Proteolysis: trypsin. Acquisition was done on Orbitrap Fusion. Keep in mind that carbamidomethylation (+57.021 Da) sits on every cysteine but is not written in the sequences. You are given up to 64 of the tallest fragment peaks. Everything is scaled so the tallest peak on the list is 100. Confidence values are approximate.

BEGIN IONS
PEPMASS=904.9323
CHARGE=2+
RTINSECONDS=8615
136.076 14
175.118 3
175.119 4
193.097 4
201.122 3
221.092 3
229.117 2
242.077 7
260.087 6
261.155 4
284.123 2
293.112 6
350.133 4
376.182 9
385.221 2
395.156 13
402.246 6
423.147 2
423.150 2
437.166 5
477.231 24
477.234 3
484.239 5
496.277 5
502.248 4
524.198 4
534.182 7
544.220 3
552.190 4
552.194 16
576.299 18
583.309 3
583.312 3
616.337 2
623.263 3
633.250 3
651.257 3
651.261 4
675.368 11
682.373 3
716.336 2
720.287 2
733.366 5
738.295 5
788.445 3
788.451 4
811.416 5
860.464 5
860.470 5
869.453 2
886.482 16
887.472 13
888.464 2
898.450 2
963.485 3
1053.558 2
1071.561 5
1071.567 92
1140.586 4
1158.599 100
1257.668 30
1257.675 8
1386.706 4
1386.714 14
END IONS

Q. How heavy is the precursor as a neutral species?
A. Take the m/z, subtract 1.00728, multiply what remains by 2, and you get 1807.850 Da.

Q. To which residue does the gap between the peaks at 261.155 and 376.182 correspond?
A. gap=115.027; residue=asparagine (N) with deamidation; residue mass=115.027

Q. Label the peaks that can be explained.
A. 261.16 (y3 +GGK), 376.18 (y4 +N(+0.98)), 477.23 (y5 +T), 576.30 (y6 +V), 675.37 (y7 +V), 788.45 (y8 +I), 1071.57 (y11 +PAD), 1158.60 (y12 +S), 1257.67 (y13 +V), 1386.71 (y14 +E), 260.09 (b3 +DSG), 423.15 (b4 +Y), 552.19 (b5 +E), 651.26 (b6 +V), 738.30 (b7 +S), 1053.56 (y11-H2O), 1140.59 (y12-H2O), 242.08 (b3-H2O), 534.18 (b5-H2O), 633.25 (b6-H2O), 720.29 (b7-H2O), 395.16 (a4), 524.20 (a5), 623.26 (a6), 193.10 (int. GY-CO), 201.12 (int. VT), 221.09 (int. GY), 229.12 (int. EV), 284.12 (int. PAD), 293.11 (int. YE), 350.13 (int. GYE), 437.17 (int. SGYE), 496.28 (int. PADIV), 136.08 (imm(Y))

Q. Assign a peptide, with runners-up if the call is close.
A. DSGYEVSPADIVVTN(+0.98)GGK, 0.99